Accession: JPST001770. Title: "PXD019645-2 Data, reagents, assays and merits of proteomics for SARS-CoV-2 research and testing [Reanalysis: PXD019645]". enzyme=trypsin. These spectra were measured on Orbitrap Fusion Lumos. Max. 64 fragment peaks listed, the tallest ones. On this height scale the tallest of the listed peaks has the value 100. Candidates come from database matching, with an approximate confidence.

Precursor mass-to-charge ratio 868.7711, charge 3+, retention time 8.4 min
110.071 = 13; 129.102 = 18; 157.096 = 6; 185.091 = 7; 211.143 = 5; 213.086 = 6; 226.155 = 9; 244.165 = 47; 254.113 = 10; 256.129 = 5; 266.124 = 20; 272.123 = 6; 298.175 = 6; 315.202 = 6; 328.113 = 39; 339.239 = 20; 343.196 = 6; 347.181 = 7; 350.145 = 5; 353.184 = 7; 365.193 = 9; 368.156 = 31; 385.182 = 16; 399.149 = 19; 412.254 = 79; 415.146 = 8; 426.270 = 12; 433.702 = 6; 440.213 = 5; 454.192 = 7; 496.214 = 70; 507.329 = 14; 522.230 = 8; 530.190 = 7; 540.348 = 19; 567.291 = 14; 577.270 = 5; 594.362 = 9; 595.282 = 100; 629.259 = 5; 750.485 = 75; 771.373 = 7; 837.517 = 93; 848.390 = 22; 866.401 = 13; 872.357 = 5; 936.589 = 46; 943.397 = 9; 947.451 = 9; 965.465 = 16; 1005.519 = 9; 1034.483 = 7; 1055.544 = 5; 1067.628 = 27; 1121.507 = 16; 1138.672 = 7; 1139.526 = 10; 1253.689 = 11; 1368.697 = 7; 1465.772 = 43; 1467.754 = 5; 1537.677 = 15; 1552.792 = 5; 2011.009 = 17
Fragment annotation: 244.165: y2, 315.202: y3, 412.254: y4, 540.348: y5, 750.485: y7, 837.517: y8, 936.589: y9, 1067.628: y10, 1138.672: y11, 1253.689: y12, 1465.772: y14, 1552.792: y15, 1005.519: y20 2+, 368.156: b3, 496.214: b4, 595.282: b5, 866.401: b8, 433.702: b8 2+, 965.465: b9, 1139.526: b11, 1537.677: b15, 129.102: y1-H2O, 226.155: y2-H2O, 298.175: y3-NH3, 213.086: b2-H2O, 350.145: b3-H2O, 577.270: b5-H2O, 848.390: b8-H2O, 947.451: b9-H2O, 1034.483: b10-H2O, 567.291: a5, 157.096: internal PS-CO, 185.091: internal PS, 211.143: internal PL, 254.113: internal PSS-H2O, 266.124: internal HQ, 272.123: internal PSS, 328.113: internal PDD, 339.239: internal PLK, 365.193: internal HQV, 399.149: internal PDDA, 415.146: internal SPDD, 426.270: internal SPLK, 507.329: internal PLKPA, 530.190: internal PDDAM, 629.259: internal PDDAMV, 110.071: immonium H
Candidate: TEHQVPSSVSSPDDAMVSPLKPAPK
Match confidence: 0.99
Mass error: +0.5 ppm
Share of listed intensity explained: 88%
Backbone bonds with an ion: 17 of 24
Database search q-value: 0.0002
Order taken from the database: T1-H3, P6-S8, P12-D13, P19-L20, P24-K25